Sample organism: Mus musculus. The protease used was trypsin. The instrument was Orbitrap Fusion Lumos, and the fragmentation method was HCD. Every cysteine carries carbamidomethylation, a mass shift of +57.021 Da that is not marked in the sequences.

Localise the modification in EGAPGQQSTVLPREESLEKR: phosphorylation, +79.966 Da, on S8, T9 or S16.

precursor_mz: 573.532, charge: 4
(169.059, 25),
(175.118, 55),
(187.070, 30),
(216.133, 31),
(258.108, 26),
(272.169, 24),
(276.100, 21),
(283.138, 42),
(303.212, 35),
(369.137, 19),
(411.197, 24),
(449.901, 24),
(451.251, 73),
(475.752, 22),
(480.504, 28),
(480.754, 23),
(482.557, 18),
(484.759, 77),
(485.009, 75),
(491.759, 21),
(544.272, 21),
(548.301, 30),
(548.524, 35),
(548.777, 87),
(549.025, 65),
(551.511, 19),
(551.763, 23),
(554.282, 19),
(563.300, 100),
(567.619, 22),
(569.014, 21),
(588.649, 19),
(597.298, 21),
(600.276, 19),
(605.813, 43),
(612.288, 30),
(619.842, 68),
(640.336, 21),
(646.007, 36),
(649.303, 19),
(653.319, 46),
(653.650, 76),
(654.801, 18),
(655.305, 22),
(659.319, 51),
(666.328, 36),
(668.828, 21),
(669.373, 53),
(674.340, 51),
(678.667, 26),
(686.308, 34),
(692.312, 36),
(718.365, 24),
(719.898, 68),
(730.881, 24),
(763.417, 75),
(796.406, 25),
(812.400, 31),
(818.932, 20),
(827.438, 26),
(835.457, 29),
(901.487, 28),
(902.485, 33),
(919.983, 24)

The modification resides on S16; written in full, EGAPGQQSTVLPREES(+79.97)LEKR. y(9)^2 at 612.288, y(10)^2 at 668.828 and y(11)^2 at 718.365 can be matched with the modification on S16, but not with it on T9. y(9)^2 at 612.288, y(10)^2 at 668.828 and y(11)^2 at 718.365 will fit S16 but will not fit S8.

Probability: 99%
Peak labels:
y(1)	175.118
y(2)	303.212
y(9)^2	612.288
y(10)^2	668.828
y(11)^2	718.365
y(13)^2	812.400
y(17)^3	678.667
b(2)	187.070
b(3)	258.108
y(9)-H3PO4^2	563.300
y(10)-H3PO4^2	619.842
y(11)-H3PO4^2	669.373
y(12)-H3PO4^2	719.898
y(13)-H3PO4^2	763.417
y(14)-H3PO4^2	827.438
y(16)-H3PO4^2	919.983
b(2)-H2O	169.059
int(PGQ)	283.138
int(PGQQ)	411.197